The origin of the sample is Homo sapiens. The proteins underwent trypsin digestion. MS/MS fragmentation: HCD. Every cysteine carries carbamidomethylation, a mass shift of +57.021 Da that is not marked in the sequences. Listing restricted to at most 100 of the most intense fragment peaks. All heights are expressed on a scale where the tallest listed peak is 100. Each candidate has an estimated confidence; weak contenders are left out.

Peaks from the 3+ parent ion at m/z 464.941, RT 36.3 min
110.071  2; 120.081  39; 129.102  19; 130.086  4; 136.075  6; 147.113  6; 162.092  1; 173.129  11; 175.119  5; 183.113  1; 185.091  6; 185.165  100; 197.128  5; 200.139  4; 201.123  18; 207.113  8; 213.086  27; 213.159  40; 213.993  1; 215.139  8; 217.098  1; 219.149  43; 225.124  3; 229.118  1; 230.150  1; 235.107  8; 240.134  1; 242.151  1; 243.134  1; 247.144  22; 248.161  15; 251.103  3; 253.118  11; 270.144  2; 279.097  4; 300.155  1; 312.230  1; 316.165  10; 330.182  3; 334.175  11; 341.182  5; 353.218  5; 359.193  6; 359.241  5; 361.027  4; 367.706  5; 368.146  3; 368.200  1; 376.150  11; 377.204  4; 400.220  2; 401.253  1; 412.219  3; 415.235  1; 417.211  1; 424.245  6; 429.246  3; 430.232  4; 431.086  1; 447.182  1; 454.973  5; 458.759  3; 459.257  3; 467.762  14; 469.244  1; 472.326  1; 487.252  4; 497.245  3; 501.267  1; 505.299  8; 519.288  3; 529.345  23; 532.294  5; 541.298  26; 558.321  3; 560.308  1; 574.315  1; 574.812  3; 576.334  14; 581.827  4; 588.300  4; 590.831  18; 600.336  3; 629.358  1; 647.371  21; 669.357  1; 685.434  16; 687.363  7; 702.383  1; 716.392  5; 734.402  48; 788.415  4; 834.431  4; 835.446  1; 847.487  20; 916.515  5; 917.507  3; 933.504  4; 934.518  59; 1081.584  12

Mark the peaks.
{"a2": 185.165, "y9": 934.518, "y7": 734.402, "internal VF-CO": 219.149, "b2": 213.159, "imm F": 120.081, "y10++": 541.298, "internal VF": 247.144, "y6": 647.371, "y8": 847.487, "y1-H2O": 129.102, "internal SL": 201.123, "y11++": 590.831, "y2": 248.161, "y9++": 467.762, "y5": 576.334, "y10": 1081.584, "internal SL-CO": 173.129, "internal VFS": 334.175, "internal VFS-H2O": 316.165, "y4": 505.299, "internal FS-CO": 207.113, "internal FS": 235.107, "y1": 147.113, "y8++": 424.245, "y3-H2O": 359.193, "y7++": 367.706, "y10-H2O++": 532.294, "y7-H2O": 716.392, "y9-H2O": 916.515, "y3": 377.204, "y11-H2O++": 581.827, "y1-NH3": 130.086, "internal AK": 200.139, "internal AKET": 430.232, "y5-H2O": 558.321, "y9-H2O++ isotope": 459.257, "y9-H2O++": 458.759, "internal AAKE": 400.220, "y2-H2O": 230.150, "internal FS-H2O": 217.098, "internal SL-H2O": 183.113, "b3": 312.230, "y6-H2O": 629.358}

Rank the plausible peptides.
- VIVFSLSAAKETK 99%

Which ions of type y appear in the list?
y1, y2, y3, y4, y5, y6, y7, y8, y9, y10 and y11.

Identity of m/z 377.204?
The identity of the m/z 377.204 peak is y3: the last 3 residues (ETK), charge 1+.

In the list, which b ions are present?
b2 and b3.